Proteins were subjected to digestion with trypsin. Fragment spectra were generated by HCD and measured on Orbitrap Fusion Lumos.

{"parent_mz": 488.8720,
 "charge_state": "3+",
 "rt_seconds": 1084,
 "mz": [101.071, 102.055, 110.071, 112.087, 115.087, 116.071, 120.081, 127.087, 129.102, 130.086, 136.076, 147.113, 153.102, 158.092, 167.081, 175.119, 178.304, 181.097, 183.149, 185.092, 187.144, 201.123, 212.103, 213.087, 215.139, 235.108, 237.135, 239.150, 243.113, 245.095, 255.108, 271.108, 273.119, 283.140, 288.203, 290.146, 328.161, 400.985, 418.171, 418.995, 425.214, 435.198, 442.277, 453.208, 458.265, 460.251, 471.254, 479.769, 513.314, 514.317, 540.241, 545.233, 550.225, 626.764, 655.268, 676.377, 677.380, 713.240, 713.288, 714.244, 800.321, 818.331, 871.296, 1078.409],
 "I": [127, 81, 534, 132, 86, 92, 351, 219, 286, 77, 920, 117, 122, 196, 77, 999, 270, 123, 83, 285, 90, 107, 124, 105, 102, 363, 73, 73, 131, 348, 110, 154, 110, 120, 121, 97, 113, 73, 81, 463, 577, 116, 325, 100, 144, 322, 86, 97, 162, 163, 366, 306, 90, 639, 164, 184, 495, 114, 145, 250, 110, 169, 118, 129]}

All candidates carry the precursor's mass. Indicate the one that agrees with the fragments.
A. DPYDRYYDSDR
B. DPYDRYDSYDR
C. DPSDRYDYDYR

Choice B, DPYDRYDSYDR.

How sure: almost certain
Ion assignments: 112.087 -> Imm-R-NH3, 136.076 -> Imm-Y, 158.092 -> y1-NH3+, 175.119 -> y1+, 185.092 -> a2+, 213.087 -> b2+, 273.119 -> y2-NH3+, 290.146 -> y2+, 435.198 -> y3-H2O+, 453.208 -> y3+, 540.241 -> y4+, 545.233 -> y8++, 550.225 -> int. DRYD, 626.764 -> y9++, 655.268 -> y5+, 800.321 -> y6-H2O+, 818.331 -> y6+